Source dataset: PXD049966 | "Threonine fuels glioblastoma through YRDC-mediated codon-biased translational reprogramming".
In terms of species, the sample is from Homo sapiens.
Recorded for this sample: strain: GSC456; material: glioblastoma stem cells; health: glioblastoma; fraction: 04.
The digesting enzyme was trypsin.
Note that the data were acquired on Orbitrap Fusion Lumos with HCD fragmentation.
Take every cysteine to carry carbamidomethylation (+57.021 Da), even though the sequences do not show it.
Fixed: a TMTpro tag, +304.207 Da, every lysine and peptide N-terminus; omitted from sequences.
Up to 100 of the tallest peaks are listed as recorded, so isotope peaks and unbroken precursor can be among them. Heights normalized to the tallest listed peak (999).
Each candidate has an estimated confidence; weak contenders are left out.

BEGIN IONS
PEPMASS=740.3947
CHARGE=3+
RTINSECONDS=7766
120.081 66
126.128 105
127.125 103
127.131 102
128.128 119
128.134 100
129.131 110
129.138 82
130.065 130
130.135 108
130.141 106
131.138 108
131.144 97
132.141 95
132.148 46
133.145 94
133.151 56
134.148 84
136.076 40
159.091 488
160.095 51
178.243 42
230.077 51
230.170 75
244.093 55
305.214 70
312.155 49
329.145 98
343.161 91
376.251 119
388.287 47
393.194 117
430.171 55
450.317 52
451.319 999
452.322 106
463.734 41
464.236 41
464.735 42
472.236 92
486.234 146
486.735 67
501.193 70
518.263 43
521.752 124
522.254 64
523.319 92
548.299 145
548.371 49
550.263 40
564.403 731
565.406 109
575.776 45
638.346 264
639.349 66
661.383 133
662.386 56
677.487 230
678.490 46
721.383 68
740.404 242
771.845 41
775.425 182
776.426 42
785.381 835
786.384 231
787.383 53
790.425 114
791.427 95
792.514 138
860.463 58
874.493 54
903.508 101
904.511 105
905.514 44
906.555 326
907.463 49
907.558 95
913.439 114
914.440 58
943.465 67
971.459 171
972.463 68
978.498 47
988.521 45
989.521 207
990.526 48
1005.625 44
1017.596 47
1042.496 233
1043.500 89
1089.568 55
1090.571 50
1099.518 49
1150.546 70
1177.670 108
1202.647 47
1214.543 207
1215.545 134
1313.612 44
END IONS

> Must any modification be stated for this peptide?
Yes, the peptide is modified: oxidation on M4.

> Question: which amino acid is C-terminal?
Lysine (K)

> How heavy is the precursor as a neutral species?
By the relation M = (m/z − 1.00728) × 3, M is 2218.162 Da.

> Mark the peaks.
451.319 y1 +K, 564.403 y2 +L, 677.487 y3 +L, 792.514 y4 +D, 906.555 y5 +N, 1005.625 y6 +V, 1177.670 y8 +GD, 376.251 b1 +A, 523.319 b2 +F, 638.346 b3 +D, 785.381 b4 +M[+15.9949], 971.459 b5 +W, 1042.496 b6 +A, 1099.518 b7 +G, 1214.543 b8 +D, 1313.612 b9 +V, 721.383 b4-CH4SO, 907.463 b5-CH4SO, 978.498 b6-CH4SO, 1150.546 b8-CH4SO, 943.465 a5, 230.077 ND internal, 244.093 AGD internal, 329.145 DVN internal, 343.161 NDL internal, 430.171 WAGD internal, 120.081 F immonium, 159.091 W immonium, 305.214 intact tag, 126.128 reporter, 127.125 reporter, 127.131 reporter, 128.128 reporter, 128.134 reporter, 129.131 reporter, 129.138 reporter, 130.135 reporter, 130.141 reporter, 131.138 reporter, 131.144 reporter, 132.141 reporter, 132.148 reporter, 133.145 reporter, 133.151 reporter, 134.148 reporter, 160.095 W immonium isotope, 452.322 y1 isotope, 565.406 y2 isotope, 639.349 b3 isotope, 678.490 y3 isotope, 786.384 b4 isotope, 787.383 b4 2nd isotope, 907.558 y5 isotope, 972.463 b5 isotope, 1043.500 b6 isotope, 1215.545 b8 isotope

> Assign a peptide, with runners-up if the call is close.
AFDM[+15.9949]WAGDVNDLLK
Confidence in the match: firm

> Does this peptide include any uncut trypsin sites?
No missed cleavages.

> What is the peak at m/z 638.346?
The ion b3 accounts for m/z 638.346: the first 3 residues (AFD), charge 1+.